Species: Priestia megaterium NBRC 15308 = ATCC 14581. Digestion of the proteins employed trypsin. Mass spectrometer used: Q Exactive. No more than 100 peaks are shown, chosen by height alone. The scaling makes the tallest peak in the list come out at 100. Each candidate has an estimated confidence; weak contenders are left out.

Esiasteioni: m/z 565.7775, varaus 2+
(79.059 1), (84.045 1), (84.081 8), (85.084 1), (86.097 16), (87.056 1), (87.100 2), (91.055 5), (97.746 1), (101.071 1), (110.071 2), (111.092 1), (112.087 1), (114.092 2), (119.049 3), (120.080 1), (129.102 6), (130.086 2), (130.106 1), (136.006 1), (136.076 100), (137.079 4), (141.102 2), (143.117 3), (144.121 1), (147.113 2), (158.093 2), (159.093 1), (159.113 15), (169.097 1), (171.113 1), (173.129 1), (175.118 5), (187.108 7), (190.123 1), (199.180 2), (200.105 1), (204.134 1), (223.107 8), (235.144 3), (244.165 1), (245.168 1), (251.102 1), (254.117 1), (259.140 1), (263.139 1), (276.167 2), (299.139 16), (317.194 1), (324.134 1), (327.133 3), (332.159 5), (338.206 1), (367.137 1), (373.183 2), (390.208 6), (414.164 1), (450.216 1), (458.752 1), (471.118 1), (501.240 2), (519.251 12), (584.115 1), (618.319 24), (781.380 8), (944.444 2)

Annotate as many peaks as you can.
175.118 y1, 276.167 y2, 390.208 y3, 519.251 y4, 618.319 y5, 781.380 y6, 944.444 y7, 187.108 b2, 158.093 y1-NH3, 259.140 y2-NH3, 373.183 y3-NH3, 501.240 y4-H2O, 169.097 b2-H2O, 332.159 b3-H2O, 159.113 a2, 223.107 internal-SY-CO, 235.144 internal-YV-CO, 251.102 internal-SY, 263.139 internal-YV, 299.139 internal-YY-CO, 327.133 internal-YY, 414.164 internal-SYY, 84.045 imm. E-H2O, 87.056 imm. N, 112.087 imm. R-NH3, 136.076 imm. Y, 137.079 imm. Y 13C

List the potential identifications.
* VSYYVENTR, 99%

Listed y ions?
y1, y2, y3, y4, y5, y6 and y7.

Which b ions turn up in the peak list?
b2.

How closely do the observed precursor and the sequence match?
Referenced to the computed m/z of 565.7775, the error is +0.1 ppm.

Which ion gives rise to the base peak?
What appears at m/z 136.076 is imm. Y, namely the immonium ion of tyrosine.